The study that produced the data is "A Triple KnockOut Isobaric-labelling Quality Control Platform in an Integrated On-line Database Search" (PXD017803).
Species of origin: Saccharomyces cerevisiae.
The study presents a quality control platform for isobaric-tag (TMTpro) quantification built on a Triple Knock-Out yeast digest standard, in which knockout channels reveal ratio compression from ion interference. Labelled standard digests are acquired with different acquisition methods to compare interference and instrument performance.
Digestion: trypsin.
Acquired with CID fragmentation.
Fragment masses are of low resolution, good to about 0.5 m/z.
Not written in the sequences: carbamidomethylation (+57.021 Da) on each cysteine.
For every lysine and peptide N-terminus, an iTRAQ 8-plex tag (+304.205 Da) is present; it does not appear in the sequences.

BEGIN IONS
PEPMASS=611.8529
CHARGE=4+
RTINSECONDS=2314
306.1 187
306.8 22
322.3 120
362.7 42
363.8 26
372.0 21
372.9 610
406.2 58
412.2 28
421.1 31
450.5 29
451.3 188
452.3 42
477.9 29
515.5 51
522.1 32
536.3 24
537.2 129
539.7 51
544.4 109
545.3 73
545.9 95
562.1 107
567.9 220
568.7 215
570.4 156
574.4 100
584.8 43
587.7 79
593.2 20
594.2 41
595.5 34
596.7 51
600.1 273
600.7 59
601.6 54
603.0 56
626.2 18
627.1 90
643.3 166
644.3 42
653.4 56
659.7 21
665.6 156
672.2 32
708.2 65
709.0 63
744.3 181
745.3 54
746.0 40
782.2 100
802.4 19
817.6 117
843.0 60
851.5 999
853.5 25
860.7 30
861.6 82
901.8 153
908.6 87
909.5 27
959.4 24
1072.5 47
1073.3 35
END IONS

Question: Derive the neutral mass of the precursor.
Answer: Applying (m/z − 1.00728) × 4 yields 2443.382 Da.

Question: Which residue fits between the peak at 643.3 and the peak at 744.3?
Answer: Subtraction gives 101.0, which matches the residue mass of threonine (T) (101.0).

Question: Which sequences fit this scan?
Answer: PAAVTPLNALYFASLCK (confidence 99%)

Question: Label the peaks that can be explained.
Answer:
y2++ 306.1
b4++ 322.3
b5++ 372.9
y1 451.3
y1 isotope 452.3
b3 544.4
b9++ 570.4
y2-NH3 594.2
b10++ 627.1
b4 643.3
b4 isotope 644.3
y8++ 653.4
b5 744.3
b5 isotope 745.3
y10++ 746.0
b12++ 782.2
b13++ 817.6
y13++ 901.8
b15-H2O++ 908.6

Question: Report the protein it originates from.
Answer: Magnesium-activated aldehyde dehydrogenase, cytosolic (ALD6, P54115), residues 197 to 213.

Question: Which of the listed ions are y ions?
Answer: y1, y2, y8, y10 and y13.

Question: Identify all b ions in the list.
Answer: b3, b4, b5, b9, b10, b12 and b13.

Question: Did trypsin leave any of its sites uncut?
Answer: Zero.